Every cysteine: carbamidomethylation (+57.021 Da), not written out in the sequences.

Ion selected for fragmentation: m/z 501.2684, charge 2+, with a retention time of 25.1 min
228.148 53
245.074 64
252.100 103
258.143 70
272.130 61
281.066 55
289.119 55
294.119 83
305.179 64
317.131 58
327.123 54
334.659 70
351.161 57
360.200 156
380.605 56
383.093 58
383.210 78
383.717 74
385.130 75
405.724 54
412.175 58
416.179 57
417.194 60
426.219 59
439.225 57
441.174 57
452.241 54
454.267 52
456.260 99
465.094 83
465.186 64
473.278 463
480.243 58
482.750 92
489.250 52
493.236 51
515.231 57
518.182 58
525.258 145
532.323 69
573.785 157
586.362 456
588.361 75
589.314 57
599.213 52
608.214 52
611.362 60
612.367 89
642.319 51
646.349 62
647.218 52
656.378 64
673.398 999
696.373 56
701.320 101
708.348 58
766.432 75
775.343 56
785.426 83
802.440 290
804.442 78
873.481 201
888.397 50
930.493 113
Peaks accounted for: 360.200 y3, 473.278 y4, 586.362 y5, 673.398 y6, 802.440 y7, 873.481 y8, 930.493 y9, 416.179 b5, 456.260 y4-NH3, 656.378 y6-NH3, 785.426 y7-NH3
Rank 1: AGAESILANR
ID confidence: 0.99
Modifications: none; Molecular formula: C41H72N14O15; Monoisotopic mass: 1000.5302 Da; Protein: Proto-oncogene vav (VAV1, P15498); Taxon: Homo sapiens; Observed mass: 1000.522 Da; Order not fixed by the main ion series: A8-R10

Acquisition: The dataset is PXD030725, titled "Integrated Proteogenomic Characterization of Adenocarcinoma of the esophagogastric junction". Organism of origin: Homo sapiens. Tissue ground under liquid nitrogen, lysed, TCA precipitated, trypsin digested; phosphopeptides enriched by IMAC; nanoElute reversed-phase gradient, timsTOF Pro in PASEF mode. Experimental condition: material: esophagogastric junction tissue. Peptides were generated by digestion with trypsin.